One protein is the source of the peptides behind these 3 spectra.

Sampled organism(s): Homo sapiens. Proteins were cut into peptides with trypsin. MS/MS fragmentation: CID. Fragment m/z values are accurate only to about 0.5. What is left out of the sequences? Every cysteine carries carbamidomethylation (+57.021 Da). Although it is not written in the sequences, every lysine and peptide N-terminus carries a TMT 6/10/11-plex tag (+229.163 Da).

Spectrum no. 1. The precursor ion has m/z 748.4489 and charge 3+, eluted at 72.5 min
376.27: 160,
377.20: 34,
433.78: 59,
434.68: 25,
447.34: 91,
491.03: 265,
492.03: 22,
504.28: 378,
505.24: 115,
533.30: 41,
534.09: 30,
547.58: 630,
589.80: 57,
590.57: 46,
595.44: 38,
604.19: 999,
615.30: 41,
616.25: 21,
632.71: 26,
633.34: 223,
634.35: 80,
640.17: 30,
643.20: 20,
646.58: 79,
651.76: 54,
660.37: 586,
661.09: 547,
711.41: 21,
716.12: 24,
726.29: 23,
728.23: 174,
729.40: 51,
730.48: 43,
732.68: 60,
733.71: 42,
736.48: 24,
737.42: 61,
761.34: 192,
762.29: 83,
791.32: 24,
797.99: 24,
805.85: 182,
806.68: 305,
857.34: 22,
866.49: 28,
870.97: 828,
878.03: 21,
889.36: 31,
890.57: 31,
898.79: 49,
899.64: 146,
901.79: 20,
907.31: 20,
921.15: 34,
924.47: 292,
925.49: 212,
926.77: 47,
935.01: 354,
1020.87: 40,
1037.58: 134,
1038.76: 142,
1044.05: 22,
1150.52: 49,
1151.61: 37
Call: AITTLHNLLLYQEGAK (90%)
Fragment assignments: 376.27 -> y1, 377.20 -> y1 isotope, 433.78 -> b6 2+, 447.34 -> y2, 491.03 -> b7 2+, 504.28 -> y3, 505.24 -> y3 isotope, 547.58 -> b8 2+, 604.19 -> b9 2+, 615.30 -> y4-H2O, 616.25 -> y4-H2O isotope, 633.34 -> y4, 634.35 -> y4 isotope, 660.37 -> b10 2+, 711.41 -> b5-H2O, 761.34 -> y5, 762.29 -> y5 isotope, 866.49 -> b6, 870.97 -> b13 2+, 924.47 -> y6, 925.49 -> y6 isotope, 935.01 -> b15 2+, 1037.58 -> y7

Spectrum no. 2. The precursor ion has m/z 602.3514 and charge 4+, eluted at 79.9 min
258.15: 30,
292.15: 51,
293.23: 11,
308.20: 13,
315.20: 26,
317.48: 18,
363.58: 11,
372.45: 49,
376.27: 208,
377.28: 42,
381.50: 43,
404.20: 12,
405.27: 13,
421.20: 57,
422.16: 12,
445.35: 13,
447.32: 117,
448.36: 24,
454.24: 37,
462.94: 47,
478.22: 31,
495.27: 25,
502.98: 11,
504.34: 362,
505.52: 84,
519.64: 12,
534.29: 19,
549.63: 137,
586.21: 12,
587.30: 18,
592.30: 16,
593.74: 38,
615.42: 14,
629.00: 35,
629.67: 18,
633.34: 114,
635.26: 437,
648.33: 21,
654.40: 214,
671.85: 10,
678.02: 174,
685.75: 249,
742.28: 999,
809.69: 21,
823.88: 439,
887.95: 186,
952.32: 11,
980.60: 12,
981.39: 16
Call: YAITTLHNLLLYQEGAK (99%)
Fragment assignments: 376.27 -> y1, 377.28 -> y1 isotope, 447.32 -> y2, 448.36 -> y2 isotope, 462.94 -> y6 2+, 504.34 -> y3, 505.52 -> y3 isotope, 629.00 -> b9 2+, 633.34 -> y4, 685.75 -> b10 2+, 742.28 -> b11 2+, 823.88 -> b12 2+, 887.95 -> b13 2+

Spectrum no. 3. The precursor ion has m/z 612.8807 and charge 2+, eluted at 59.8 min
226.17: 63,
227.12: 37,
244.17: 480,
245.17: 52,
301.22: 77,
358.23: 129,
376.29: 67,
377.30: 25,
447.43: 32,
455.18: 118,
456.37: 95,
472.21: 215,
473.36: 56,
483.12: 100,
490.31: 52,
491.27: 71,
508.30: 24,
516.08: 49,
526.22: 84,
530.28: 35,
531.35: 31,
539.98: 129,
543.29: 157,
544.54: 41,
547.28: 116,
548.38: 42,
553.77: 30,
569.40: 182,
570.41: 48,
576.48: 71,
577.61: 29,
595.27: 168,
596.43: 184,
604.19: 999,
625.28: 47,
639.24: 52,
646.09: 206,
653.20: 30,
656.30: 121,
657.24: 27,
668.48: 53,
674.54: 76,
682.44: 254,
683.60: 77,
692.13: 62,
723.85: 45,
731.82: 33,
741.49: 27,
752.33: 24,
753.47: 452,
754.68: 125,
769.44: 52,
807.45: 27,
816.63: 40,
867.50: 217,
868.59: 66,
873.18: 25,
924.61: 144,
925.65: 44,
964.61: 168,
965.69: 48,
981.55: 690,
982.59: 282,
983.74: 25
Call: LIILANGGPQ (99%)
Fragment assignments: 226.17 -> y2-H2O, 244.17 -> y2, 301.22 -> y3, 358.23 -> y4, 455.18 -> y5-NH3, 456.37 -> b2, 472.21 -> y5, 473.36 -> y5 isotope, 526.22 -> y6-NH3, 543.29 -> y6, 569.40 -> b3, 570.41 -> b3 isotope, 604.19 -> prec-H2O 2+, 656.30 -> y7, 657.24 -> y7 isotope, 682.44 -> b4, 683.60 -> b4 isotope, 752.33 -> y8-NH3, 753.47 -> b5, 769.44 -> y8, 867.50 -> b6, 868.59 -> b6 isotope, 924.61 -> b7, 925.65 -> b7 isotope, 964.61 -> b8-NH3, 965.69 -> b8-NH3 isotope, 981.55 -> b8, 982.59 -> b8 isotope

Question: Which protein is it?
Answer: Junction plakoglobin (JUP, P14923).

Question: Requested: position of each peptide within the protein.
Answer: YAITTLHNLLLYQEGAK (245-261), AITTLHNLLLYQEGAK (246-261), LIILANGGPQ (304-313).

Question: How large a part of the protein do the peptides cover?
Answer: 4% of the sequence (27 out of 745 residues).